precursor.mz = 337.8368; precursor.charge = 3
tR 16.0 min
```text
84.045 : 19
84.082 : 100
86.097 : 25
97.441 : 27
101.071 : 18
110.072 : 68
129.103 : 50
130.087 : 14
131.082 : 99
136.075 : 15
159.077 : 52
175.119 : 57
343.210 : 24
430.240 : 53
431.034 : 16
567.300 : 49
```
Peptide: SATGQHSPAR (99%)
Mods: none | Bond coverage: 5 of 9 | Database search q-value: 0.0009 | Source protein: Coiled-coil domain-containing protein 92 (Ccdc92, Q8VDN4) | Measured neutral mass: 1010.489 Da | Order not fixed by the main ion series: S1-A2, T3-Q5, P8-A9
Fragment assignments: [(175.12, "y1"), (343.21, "y3"), (430.24, "y4"), (567.30, "y5"), (159.08, "b2"), (131.08, "a2"), (84.05, "Imm-Q-NH3"), (101.07, "Imm-Q"), (110.07, "Imm-H")]

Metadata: The sample originates from Mus musculus. The sample: material: whole brain lysate immunoprecipitate; treatment: control IgG IP; extract: gel plug in-gel tryptic digest. For digestion, trypsin was used. Acquisition instrument: Q Exactive Plus.